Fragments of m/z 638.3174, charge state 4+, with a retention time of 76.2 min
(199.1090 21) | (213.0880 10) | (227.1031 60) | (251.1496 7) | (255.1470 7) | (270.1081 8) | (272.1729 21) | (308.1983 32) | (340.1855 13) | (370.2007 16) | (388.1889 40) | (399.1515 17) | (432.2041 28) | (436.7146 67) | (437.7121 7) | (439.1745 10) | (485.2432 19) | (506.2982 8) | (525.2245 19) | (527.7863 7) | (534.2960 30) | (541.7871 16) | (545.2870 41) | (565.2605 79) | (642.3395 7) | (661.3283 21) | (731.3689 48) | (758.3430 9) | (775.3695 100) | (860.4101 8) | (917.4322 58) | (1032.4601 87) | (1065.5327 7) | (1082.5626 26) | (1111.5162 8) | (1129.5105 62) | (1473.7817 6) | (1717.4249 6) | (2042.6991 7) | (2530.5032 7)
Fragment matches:
* 775.3695 = b6
* 1032.4601 = y8
* 565.2605 = y9 2+
* 436.7146 = b7 2+
* 1129.5105 = y9
* 227.1031 = internal PE
* 917.4322 = y7
* 731.3689 = y5
* 545.2870 = y4
* 388.1889 = b6 2+
* 308.1983 = internal PPL
* 534.2960 = internal PPLPE
* 432.2041 = y3
* 1082.5626 = b9
* 272.1729 = y2
* 661.3283 = b5
* 199.1090 = internal PE-CO
* 485.2432 = b8 2+
* 525.2245 = internal HC[+57.0215]LN
* 399.1515 = internal PN[+0.9840]GE
* 370.2007 = b3-H2O
* 541.7871 = b9 2+
* 340.1855 = internal LPE
* 213.0880 = internal PN[+0.9840]
* 758.3430 = b6-NH3
* 860.4101 = y6
* 270.1081 = internal PN[+0.9840]G
* 1065.5327 = b9-NH3
* 251.1496 = b2
* 255.1470 = y2-NH3
Potential peptides: {"HIHC[+57.0215]LNPPLPEIPN[+0.9840]GEWLC[+57.0215]PR": "70%", "HLHC[+57.0215]LNPPLPEIPN[+0.9840]GEWLC[+57.0215]PR": "30%"}
These differ only by I and L, which have the same mass.
Measured neutral mass: 2549.240 Da

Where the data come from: The sample comes from Homo sapiens. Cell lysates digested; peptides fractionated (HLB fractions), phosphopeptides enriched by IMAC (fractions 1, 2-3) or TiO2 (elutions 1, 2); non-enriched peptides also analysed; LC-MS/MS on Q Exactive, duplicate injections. Conditions of this sample: material: cultured colon cancer cells; method: Q Exactive LC-MS/MS. Fragmentation method: HCD.